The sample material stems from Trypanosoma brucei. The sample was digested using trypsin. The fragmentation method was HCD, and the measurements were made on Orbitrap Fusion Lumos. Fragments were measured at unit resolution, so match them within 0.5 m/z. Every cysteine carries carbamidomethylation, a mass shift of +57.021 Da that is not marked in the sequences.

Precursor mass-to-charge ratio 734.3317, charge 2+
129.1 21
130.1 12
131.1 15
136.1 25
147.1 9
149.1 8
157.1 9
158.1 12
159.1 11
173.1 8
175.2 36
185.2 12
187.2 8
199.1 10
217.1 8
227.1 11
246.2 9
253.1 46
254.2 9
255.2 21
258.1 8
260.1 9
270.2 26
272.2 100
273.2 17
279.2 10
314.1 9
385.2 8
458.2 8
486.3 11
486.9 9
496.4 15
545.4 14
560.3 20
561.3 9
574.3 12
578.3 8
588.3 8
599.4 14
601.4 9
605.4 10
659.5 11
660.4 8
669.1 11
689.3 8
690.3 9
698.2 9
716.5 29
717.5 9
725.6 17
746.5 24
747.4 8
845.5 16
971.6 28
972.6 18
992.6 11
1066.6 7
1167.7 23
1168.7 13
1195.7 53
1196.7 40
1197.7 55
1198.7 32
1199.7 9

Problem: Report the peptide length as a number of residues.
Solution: Residue count: 13.

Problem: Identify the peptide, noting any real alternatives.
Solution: SGDTDFVGDYVHR
Chance of being right: 99%

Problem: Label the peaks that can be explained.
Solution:
136.1: Y immonium
157.1: y1-H2O+
158.1: y1-NH3+
175.2: y1+
260.1: b3+
458.2: b5-H2O+
574.3: y4+
689.3: y5+
725.6: precursor-H2O++
746.5: y6+
747.4: y6+ 13C
845.5: y7+
992.6: y8+

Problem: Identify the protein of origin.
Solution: Uncharacterized protein (Tb10.70.3790, Q38BN8), residues 210 to 222.